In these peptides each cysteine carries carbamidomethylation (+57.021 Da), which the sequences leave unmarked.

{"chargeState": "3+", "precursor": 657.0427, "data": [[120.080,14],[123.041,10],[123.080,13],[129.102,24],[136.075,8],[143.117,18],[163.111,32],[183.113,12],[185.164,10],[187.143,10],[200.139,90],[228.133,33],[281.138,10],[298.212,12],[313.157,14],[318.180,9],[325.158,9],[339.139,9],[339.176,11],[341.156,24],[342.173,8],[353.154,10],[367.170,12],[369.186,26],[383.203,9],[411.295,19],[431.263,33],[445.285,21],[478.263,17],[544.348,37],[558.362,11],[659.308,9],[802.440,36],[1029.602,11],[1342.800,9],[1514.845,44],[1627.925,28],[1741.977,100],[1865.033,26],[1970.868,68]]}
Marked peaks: 478.263: y4; 802.440: y7 +PNL; 1029.602: y9 +KV; 1342.800: y12 +ISI; 1514.845: y14 +GD; 1627.925: y15 +I; 1741.977: y16 +N; 228.133: b2 +NI; 342.173: b3 +N; 129.102: y1-H2O; 200.139: a2; 120.080: immonium F
Peptide candidates:
1. NINIGDISIKVPNLPSFK [strong]
Modified residues: none
Molecular formula: C90H149N23O26
Intensity explained: 46%
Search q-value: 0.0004
Organism: Homo sapiens
Residues whose order the peaks leave open: N1-I2, G5-D6, I7-I9, K10-V11, P12-L14, P15-K18

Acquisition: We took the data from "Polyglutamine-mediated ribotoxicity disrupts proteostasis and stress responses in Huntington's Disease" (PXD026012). Species listed for the study: Homo sapiens and Mus musculus. Polysome or detergent-resistant aggregate proteins precipitated with methanol-chloroform, reduced, alkylated and trypsin digested in urea. Peptides were separated by nanoLC on a C18 EASY-Spray column and analysed by data-dependent MS/MS on a Q Exactive Plus or Orbitrap Elite. Conditions of this sample: method: HCD, Orbitrap MS/MS peak list (MaxQuant). The enzyme used for digestion was trypsin. The software merged each recognised isotope cluster into one peak at charge 1.